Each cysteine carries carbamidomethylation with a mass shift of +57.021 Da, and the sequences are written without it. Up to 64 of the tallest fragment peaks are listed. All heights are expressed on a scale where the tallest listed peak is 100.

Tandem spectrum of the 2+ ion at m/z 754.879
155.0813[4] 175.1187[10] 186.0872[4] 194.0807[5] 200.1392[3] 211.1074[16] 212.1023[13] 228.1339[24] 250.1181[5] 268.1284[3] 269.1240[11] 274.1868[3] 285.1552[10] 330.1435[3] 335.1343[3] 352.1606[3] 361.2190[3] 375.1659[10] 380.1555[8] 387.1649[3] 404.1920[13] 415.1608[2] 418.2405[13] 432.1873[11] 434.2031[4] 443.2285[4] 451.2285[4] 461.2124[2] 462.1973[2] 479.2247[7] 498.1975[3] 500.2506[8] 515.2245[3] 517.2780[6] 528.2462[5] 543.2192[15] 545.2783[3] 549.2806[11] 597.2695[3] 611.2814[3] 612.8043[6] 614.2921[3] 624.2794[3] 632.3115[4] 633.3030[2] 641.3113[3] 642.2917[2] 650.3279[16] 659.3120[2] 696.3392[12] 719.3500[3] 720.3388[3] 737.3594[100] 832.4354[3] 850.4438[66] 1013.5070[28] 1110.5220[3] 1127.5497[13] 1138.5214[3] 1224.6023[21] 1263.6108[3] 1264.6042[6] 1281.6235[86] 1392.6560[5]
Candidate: VQGPNYISTMGSVR
Match confidence: very strong
PTMs: none
Chemical formula: C64H105N19O21S
Monoisotopic mass: 1507.7453 Da
Explained intensity: 82%
Backbone bonds with an ion: 12 of 13
Protein match: Cytochrome c-type biogenesis protein CcmF (ccmF, Q5LS88)
Protein's organism: Ruegeria pomeroyi
Neutral mass: 1507.743 Da
Order taken from the database: V1-Q2
Matched peaks: 155.08 = internal GP, 175.12 = y1, 186.09 = internal QG, 200.14 = a2, 211.11 = b2-NH3, 212.10 = internal PN, 228.13 = b2, 268.13 = b3-NH3, 269.12 = internal GPN, 274.19 = y2, 285.16 = b3, 361.22 = y3, 375.17 = internal PNY, 418.24 = y4, 432.19 = internal GPNY, 479.22 = b5-NH3, 549.28 = y5, 612.80 = y11²⁺, 632.31 = y6-H2O, 633.30 = y6-NH3, 641.31 = y12²⁺, 642.29 = b6-NH3, 650.33 = y6, 659.31 = b6, 696.34 = y13-H2O²⁺, 719.35 = y7-H2O, 720.34 = y7-NH3, 737.36 = y7, 832.44 = y8-H2O, 850.44 = y8, 1013.51 = y9, 1110.52 = y10-NH3, 1127.55 = y10, 1224.60 = y11, 1263.61 = y12-H2O, 1264.60 = y12-NH3, 1281.62 = y12, 1392.66 = y13-NH3

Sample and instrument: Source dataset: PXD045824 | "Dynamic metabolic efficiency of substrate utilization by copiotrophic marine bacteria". Species listed for the study: Alteromonas macleodii and Ruegeria pomeroyi DSS-3. Digest: trypsin. MS instrument: Orbitrap Fusion.